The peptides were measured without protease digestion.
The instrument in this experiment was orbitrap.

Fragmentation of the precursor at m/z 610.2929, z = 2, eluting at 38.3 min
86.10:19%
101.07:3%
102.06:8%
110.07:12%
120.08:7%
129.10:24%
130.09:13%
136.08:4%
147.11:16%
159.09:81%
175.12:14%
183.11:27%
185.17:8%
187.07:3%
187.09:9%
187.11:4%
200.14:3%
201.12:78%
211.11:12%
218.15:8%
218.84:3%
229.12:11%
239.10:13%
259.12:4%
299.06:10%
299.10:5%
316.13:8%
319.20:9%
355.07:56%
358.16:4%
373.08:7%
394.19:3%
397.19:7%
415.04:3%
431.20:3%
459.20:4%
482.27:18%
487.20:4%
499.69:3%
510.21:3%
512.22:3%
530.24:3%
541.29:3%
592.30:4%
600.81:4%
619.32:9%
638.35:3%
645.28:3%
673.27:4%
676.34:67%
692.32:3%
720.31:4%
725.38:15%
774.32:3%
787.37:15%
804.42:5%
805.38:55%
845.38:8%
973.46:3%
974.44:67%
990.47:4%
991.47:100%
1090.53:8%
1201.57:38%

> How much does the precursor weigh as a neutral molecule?
Applying (m/z − 1.00728) × 2 yields 1218.571 Da.

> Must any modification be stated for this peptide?
Modifications to report: none.

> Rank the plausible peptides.
EVWEGHYTAK
Confidence: high, 99%

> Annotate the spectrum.
102.06 -> a1 | 110.07 -> Imm-H | 129.10 -> y1-18 | 130.09 -> y1-17 | 136.08 -> Imm-Y | 147.11 -> y1 | 159.09 -> Imm-W | 187.07 -> internal EG | 200.14 -> y2-18 | 201.12 -> a2 | 211.11 -> b2-18 | 218.15 -> y2 | 229.12 -> b2 | 316.13 -> internal WE | 319.20 -> y3 | 394.19 -> y7-18^2 | 397.19 -> b3-18 | 459.20 -> internal GHYT | 482.27 -> y4 | 487.20 -> internal EGHY | 510.21 -> internal WEGH | 619.32 -> y5 | 676.34 -> y6 | 720.31 -> b6-18 | 787.37 -> y7-18 | 805.38 -> y7 | 973.46 -> y8-18 | 974.44 -> y8-17 | 991.47 -> y8 | 1090.53 -> y9

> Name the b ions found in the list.
b2.

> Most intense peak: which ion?
m/z 991.47 is assigned as y8, that is, the last 8 residues (WEGHYTAK), charge 1+.

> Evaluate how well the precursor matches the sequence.
The calculated value is m/z 610.2907, and the resulting error is +3.5 ppm.